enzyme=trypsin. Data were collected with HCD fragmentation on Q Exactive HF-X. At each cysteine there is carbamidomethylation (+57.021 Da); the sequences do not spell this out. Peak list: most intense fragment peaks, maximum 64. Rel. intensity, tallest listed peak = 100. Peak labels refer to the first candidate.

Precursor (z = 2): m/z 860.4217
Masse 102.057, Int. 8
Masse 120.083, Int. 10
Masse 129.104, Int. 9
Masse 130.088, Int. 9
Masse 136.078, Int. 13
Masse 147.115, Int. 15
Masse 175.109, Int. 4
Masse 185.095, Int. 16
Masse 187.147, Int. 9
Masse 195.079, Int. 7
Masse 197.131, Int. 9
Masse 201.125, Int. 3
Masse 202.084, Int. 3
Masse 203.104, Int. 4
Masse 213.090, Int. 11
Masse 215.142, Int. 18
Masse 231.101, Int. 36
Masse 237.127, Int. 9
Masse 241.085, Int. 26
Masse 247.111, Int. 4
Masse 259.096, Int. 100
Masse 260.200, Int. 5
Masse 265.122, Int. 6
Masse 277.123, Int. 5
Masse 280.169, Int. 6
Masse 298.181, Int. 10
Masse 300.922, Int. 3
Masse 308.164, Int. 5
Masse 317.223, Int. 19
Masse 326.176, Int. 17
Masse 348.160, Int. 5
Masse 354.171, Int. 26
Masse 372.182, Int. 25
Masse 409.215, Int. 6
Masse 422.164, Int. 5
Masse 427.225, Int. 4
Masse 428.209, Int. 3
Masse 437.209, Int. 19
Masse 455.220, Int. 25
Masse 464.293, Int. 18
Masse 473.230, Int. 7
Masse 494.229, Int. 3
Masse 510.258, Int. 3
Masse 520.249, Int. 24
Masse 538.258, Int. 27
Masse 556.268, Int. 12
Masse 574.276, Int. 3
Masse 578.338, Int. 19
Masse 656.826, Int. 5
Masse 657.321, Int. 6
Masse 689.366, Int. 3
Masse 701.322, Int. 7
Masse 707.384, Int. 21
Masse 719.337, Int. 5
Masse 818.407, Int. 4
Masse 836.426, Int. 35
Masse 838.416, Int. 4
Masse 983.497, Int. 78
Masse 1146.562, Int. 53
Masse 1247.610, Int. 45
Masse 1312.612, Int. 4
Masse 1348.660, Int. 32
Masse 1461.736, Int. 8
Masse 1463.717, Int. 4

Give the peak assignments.
y1 = 147.115, y2 = 260.200, y3 = 317.223, y4 = 464.293, y5 = 578.338, y6 = 707.384, y7 = 836.426, y8 = 983.497, y9 = 1146.562, y10 = 1247.610, y11 = 1348.660, y12 = 1461.736, b2 = 259.096, b3 = 372.182, b4 = 473.230, b5 = 574.276, y1-H2O = 129.104, y1-NH3 = 130.088, y6-H2O = 689.366, b2-H2O = 241.085, b3-H2O = 354.171, b4-H2O = 455.220, b5-H2O = 556.268, b6-H2O = 719.337, a1 = 102.057, a2 = 231.101, TT-CO internal = 175.109, TT-H2O internal = 185.095, LT-CO internal = 187.147, LT-H2O internal = 197.131, TT internal = 203.104, LT internal = 215.142, TY-CO internal = 237.127, TY-H2O internal = 247.111, TY internal = 265.122, FE internal = 277.123, immonium F = 120.083, immonium Y = 136.078

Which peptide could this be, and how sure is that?
- EELTTYFEENFGLK (prob. 99%)

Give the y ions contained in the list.
y1, y2, y3, y4, y5, y6, y7, y8, y9, y10, y11 and y12.

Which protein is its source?
Thioredoxin (CNY62_03225, A0A1D2L707, Brochothrix thermosphacta), residues 104 to 117; the same sequence is also encoded elsewhere (other genes: 1).

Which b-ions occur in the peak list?
b2, b3, b4 and b5.

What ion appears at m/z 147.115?
The peak at m/z 147.115 is the ion y1, which here means the last residue (K), charge 1+.